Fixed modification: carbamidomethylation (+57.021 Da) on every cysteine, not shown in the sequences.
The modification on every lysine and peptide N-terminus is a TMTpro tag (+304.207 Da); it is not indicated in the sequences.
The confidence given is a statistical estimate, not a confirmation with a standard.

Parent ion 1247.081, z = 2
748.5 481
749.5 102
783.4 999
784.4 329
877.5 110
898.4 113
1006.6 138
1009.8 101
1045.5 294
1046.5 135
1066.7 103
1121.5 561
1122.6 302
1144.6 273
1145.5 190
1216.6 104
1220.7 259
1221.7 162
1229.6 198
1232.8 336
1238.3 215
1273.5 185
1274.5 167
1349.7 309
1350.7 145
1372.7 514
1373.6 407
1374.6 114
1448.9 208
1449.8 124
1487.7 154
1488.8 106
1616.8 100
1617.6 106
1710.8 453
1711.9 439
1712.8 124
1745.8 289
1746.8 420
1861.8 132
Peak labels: 748.5 (b5), 749.5 (b5 13C), 783.4 (y6), 784.4 (y6 13C), 877.5 (b6), 898.4 (y7), 1006.6 (b7), 1045.5 (y8), 1046.5 (y8 13C), 1121.5 (b8), 1122.6 (b8 13C), 1144.6 (y9), 1145.5 (y9 13C), 1220.7 (b9), 1221.7 (b9 13C), 1238.3 (precursor-H2O^2+), 1273.5 (y10), 1274.5 (y10 13C), 1349.7 (b10), 1350.7 (b10 13C), 1372.7 (y11), 1373.6 (y11 13C), 1448.9 (b11), 1449.8 (b11 13C), 1487.7 (y12), 1488.8 (y12 13C), 1616.8 (y13), 1617.6 (y13 13C), 1710.8 (b13), 1711.9 (b13 13C), 1745.8 (y14)
Assignment: ATGVDEEDVEVFDSFENMR
Posterior probability: 0.99
Other candidates: none
Modifications: only the fixed ones | Formula: C100[13C]7H162N24[15N]2O40S | Calculated monoisotopic mass: 2492.1338 Da | Protein match: FAST kinase domain-containing protein 5, mitochondrial (FASTKD5, Q7L8L6) | Protein positions: 98-116 | Neutral mass: 2492.147 Da

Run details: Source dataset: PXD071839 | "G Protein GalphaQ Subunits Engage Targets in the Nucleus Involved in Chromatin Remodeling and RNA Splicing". organism=Homo sapiens. Conditions of this sample: strain: HEK293A; material: cells; extract: streptavidin pulldown of biotinylated proteins; multiplexed conditions: Galphaq(Q209L)-TurboID, Galphaq(wild type)-TurboID, TurboID-CaaX control. The enzyme used for digestion was trypsin. Spectra were acquired by CID fragmentation; the instrument was Orbitrap Fusion. Low-resolution MS/MS; allow 0.5 m/z on fragment masses.